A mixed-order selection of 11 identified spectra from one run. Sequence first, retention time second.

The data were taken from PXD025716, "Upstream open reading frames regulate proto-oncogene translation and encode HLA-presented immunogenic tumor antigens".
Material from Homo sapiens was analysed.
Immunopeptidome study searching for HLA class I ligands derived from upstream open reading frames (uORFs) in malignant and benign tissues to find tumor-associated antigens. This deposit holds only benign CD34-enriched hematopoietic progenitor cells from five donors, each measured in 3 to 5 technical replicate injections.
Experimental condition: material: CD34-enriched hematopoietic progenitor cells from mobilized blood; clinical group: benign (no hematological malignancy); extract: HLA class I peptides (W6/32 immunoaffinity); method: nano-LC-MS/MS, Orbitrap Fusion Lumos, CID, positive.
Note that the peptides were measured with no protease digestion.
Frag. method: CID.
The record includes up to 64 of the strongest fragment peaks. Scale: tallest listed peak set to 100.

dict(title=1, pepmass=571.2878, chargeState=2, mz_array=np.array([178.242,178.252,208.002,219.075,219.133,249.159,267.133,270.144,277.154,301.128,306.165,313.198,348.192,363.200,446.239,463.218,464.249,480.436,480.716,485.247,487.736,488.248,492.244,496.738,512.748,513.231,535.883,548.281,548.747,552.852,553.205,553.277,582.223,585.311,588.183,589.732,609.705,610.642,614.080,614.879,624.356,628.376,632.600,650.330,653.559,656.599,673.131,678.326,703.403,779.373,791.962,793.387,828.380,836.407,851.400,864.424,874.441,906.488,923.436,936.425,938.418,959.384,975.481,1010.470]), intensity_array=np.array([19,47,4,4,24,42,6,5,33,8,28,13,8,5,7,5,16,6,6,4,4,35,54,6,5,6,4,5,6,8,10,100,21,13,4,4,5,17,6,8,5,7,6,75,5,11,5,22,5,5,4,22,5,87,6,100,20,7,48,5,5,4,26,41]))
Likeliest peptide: KSFTWWSSL
Certainty: very strong, 99%
Annotation:
219.133,y2 +SL
306.165,y3 +S
492.244,y4 +W
678.326,y5 +W
779.373,y6 +T
363.200,b3 +KSF
464.249,b4 +T
650.330,b5 +W
836.407,b6 +W
923.436,b7 +S
1010.470,b8 +S
446.239,b4-18
496.738,b8-18^2+
Eluted at 81.9 min

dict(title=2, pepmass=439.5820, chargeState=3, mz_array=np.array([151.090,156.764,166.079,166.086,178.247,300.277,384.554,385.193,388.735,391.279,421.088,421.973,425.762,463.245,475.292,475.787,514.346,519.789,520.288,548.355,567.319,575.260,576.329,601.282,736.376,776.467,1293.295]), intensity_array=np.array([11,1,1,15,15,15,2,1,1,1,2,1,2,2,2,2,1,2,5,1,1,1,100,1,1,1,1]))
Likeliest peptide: RSAPEDLRLLF
Certainty: very strong, 99%
Annotation:
166.086,y1 +F
548.355,y4 +RLL
776.467,y6 +DL
388.735,y6^2+
385.193,b7^2+
463.245,b8^2+ +R
519.789,b9^2+ +L
576.329,b10^2+ +L
567.319,b10-18^2+
Eluted at 68.5 min

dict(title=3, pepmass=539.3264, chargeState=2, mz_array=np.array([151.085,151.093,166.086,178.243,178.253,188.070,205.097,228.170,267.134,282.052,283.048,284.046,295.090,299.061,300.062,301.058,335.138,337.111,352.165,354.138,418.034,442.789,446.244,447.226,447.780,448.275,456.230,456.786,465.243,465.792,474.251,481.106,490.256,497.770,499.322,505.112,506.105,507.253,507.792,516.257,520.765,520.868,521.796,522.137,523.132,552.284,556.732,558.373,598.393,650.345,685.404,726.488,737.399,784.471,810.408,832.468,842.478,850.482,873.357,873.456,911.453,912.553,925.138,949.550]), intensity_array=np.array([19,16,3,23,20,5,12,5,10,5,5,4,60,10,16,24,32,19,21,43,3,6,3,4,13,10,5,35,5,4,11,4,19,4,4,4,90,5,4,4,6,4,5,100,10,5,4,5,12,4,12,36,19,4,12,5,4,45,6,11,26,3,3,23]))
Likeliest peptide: KVLGTVKWF
Certainty: very strong, 99%
Annotation:
166.086,y1 +F
352.165,y2 +W
737.399,y6
850.482,y7 +L
949.550,y8 +V
228.170,b2 +KV
499.322,b5 +LGT
598.393,b6 +V
726.488,b7 +K
456.786,b8^2+ +W
832.468,y7-18
447.780,b8-18^2+
448.275,b8-17^2+
Eluted at 57.8 min

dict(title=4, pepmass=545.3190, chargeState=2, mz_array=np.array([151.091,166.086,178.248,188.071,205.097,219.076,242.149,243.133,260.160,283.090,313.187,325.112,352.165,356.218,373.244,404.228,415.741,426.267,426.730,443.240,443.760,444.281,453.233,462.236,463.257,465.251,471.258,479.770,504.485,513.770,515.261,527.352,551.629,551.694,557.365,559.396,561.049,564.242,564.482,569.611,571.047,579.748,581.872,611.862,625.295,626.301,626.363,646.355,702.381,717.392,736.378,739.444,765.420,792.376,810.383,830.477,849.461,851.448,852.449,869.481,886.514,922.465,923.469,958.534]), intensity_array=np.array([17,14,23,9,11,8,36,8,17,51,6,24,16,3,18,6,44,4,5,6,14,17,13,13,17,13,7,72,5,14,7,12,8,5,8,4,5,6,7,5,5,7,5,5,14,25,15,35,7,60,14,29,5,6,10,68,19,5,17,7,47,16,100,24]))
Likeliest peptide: KQFELALQL
Certainty: very strong, 99%
Annotation:
260.160,y2 +QL
373.244,y3 +L
444.281,y4 +A
557.365,y5 +L
404.228,b3 +KQF
646.355,b5 +EL
717.392,b6 +A
830.477,b7 +L
415.741,b7^2+
958.534,b8 +Q
479.770,b8^2+
242.149,y2-18
243.133,y2-17
356.218,y3-17
426.267,y4-18
515.261,b4-18
471.258,b8-17^2+
313.187,int(ALQ)
Eluted at 75.8 min

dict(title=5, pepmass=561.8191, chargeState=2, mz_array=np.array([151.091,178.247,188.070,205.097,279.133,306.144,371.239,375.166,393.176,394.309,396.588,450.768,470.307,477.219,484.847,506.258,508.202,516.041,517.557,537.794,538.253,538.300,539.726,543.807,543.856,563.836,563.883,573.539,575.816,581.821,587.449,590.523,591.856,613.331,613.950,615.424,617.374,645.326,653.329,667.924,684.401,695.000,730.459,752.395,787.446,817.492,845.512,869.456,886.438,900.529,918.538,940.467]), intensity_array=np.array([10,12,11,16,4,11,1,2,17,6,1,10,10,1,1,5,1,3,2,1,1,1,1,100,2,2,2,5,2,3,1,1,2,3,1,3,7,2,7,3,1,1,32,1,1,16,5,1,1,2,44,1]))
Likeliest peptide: RITVFLSTW
Certainty: very strong, 99%
Annotation:
205.097,y1 +W
306.144,y2 +T
393.176,y3 +S
506.258,y4 +L
653.329,y5 +F
752.395,y6 +V
371.239,b3 +RIT
470.307,b4 +V
617.374,b5 +F
730.459,b6 +L
817.492,b7 +S
918.538,b8 +T
375.166,y3-18
900.529,b8-18
450.768,b8-18^2+
Eluted at 80.4 min

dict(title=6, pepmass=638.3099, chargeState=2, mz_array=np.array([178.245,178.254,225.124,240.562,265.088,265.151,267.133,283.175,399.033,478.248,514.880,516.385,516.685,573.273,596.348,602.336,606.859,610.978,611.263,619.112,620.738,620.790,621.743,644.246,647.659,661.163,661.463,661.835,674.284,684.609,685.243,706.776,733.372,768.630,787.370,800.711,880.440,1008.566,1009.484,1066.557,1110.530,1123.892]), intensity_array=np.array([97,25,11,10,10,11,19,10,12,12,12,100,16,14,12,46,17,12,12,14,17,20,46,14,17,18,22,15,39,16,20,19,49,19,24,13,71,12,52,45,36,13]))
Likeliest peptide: KMTQIMFETF
Certainty: very strong, 99%
Annotation:
267.133,y2 +TF
674.284,y5 +MFE
787.370,y6 +I
602.336,b5
733.372,b6 +M
880.440,b7 +F
1009.484,b8 +E
1110.530,b9 +T
Eluted at 75.3 min

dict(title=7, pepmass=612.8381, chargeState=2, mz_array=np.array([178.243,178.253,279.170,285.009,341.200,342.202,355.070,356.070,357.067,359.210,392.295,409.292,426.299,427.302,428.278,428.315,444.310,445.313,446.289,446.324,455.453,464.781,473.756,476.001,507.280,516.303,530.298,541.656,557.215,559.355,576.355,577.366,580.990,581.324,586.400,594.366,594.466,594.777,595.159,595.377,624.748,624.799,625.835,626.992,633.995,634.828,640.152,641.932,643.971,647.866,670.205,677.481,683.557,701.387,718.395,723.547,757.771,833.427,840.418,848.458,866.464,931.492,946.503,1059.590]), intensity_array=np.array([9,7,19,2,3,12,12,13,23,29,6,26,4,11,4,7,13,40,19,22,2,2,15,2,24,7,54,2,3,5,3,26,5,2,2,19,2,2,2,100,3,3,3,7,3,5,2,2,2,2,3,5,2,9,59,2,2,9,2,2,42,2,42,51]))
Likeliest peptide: KVMPYVDILF
Certainty: very strong, 99%
Annotation:
279.170,y2 +LF
507.280,y4 +DI
866.464,y7 +PYV
359.210,b3 +KVM
718.395,b6 +PYV
833.427,b7 +D
946.503,b8 +I
473.756,b8^2+
1059.590,b9 +L
530.298,b9^2+
848.458,y7-18
341.200,b3-18
342.202,int(DIL)
701.387,int(PYVDIL)
Eluted at 90.5 min

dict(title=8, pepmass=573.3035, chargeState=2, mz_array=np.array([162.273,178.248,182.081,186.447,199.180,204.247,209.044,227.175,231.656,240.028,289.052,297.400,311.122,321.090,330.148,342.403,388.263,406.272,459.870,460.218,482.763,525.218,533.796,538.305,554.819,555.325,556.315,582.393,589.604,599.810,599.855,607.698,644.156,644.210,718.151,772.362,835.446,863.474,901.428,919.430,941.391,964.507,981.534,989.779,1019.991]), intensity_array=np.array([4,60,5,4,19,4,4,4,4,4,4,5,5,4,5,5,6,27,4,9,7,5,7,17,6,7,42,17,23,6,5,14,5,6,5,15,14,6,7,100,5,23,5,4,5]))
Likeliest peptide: IIFGERFTY
Certainty: very strong, 99%
Annotation:
182.081,y1 +Y
772.362,y6
919.430,y7 +F
460.218,y7^2+
227.175,b2 +II
863.474,b7
482.763,b8^2+ +T
901.428,y7-18
199.180,a2
Eluted at 70.4 min

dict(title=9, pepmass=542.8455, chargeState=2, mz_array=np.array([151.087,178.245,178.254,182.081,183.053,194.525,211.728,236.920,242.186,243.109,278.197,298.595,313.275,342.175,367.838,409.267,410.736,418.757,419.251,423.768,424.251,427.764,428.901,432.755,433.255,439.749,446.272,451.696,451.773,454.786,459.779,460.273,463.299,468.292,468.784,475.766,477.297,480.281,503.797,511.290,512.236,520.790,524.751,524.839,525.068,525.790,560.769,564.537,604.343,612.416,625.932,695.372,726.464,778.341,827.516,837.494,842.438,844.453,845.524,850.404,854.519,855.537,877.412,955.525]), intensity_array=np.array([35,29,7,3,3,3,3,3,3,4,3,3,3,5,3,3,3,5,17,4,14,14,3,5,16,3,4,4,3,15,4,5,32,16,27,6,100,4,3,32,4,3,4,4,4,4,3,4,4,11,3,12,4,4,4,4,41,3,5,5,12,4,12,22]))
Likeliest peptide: KTRLINQVL
Certainty: very strong, 99%
Annotation:
855.537,y7
612.416,b5
726.464,b6 +N
854.519,b7 +Q
427.764,b7^2+
477.297,b8^2+ +V
837.494,b7-17
418.757,b7-18^2+
419.251,b7-17^2+
468.292,b8-18^2+
468.784,b8-17^2+
342.175,int(NQV)
Likely co-fragmented peptide: KIFSQKLGY [z=2] - y1 182.081, b2 242.186, y4 480.281, b5 604.343, y6 695.372, y7 842.438, b7 845.524, y8 955.525
Eluted at 39.0 min

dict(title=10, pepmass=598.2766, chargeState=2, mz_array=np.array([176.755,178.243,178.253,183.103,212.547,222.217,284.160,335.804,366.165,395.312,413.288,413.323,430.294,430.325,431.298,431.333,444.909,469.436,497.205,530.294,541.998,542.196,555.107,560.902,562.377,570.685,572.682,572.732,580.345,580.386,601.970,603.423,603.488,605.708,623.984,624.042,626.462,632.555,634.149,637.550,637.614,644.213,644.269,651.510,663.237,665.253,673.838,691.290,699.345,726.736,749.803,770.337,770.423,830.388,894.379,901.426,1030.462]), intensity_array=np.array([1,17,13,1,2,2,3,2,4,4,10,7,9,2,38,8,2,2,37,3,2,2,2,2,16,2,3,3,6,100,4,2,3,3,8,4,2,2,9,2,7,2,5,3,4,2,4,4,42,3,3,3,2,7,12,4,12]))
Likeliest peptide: STLPNWMAEF
Certainty: very strong, 99%
Annotation:
366.165,y3 +AEF
497.205,y4 +M
894.379,y7 +PNW
699.345,b6
830.388,b7 +M
901.426,b8 +A
1030.462,b9 +E
284.160,b3-18
Eluted at 99.8 min

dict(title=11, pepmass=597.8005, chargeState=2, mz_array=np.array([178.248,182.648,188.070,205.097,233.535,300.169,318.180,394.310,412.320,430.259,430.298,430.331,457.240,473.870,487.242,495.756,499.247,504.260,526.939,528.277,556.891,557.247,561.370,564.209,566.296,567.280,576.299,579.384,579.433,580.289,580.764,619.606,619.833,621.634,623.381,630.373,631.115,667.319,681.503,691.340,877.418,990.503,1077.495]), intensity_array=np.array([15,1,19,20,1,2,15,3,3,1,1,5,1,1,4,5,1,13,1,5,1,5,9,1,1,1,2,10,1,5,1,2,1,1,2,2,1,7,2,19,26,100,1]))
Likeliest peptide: KVDNAYWLW
Certainty: very strong, 99%
Annotation:
205.097,y1 +W
318.180,y2 +L
504.260,y3 +W
667.319,y4 +Y
457.240,b4
528.277,b5 +A
691.340,b6 +Y
877.418,b7 +W
990.503,b8 +L
495.756,b8^2+
300.169,y2-18
487.242,b8-17^2+
Eluted at 79.5 min